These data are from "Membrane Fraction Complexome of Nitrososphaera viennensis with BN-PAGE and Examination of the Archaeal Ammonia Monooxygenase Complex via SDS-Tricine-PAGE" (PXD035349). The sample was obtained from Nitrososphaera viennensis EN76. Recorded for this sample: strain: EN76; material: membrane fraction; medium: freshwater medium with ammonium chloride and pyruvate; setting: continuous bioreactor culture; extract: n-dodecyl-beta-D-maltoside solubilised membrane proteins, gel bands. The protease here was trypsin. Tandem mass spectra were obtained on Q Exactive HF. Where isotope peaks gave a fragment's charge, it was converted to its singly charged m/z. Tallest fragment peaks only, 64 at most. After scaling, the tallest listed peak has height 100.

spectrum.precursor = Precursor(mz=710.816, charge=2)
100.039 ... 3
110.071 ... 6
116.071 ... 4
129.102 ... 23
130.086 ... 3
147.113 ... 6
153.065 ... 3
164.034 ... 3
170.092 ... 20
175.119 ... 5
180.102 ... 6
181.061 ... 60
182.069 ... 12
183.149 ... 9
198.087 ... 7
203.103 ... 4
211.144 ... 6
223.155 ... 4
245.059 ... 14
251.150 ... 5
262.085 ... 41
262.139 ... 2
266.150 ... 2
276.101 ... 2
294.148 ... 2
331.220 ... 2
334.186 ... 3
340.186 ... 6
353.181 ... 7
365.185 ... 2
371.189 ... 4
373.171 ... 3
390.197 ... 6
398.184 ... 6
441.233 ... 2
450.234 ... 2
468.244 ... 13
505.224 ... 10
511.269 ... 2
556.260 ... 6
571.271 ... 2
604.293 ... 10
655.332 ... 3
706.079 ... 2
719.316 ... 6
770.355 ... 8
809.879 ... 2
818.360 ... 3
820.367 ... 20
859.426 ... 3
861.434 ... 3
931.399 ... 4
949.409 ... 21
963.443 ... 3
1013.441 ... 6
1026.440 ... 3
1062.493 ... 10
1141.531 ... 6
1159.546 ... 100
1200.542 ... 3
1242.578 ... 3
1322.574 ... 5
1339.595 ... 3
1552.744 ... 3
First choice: NM(+15.99)PLETDVDQDK - almost certain, 99%
Mods: oxidation on M2 | Molecular formula: C57H93N15O25S | Calculated monoisotopic mass: 1419.6188 Da | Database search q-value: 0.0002 | Source protein: AAA family ATPase, CDC48 subfamily protein (cdc48-6, A0A060HU21) | Position in protein: 360-371
Fragment matches:
ion	m/z
y10+	1159.546
b2+	262.085
y1-H2O+	129.102
y8+	949.409
y7+	820.367
b2-NH3+	245.059
y5+	604.293
y9+	1062.493
y4+	505.224
int(PL-CO)	183.149
b2-CH4SO+	198.087
int(PLE)	340.186
y10-H2O+	1141.531
int(PLETD)	556.260
int(PL)	211.144
y6+	719.316
y3+	390.197
y1+	147.113
y8-H2O+	931.399
y3-NH3+	373.171
int(PLETDV)	655.332
y1-NH3+	130.086
y11-CH4SO+	1242.578
y2+	262.139
y10-H2O++	571.271
int(PLET)	441.233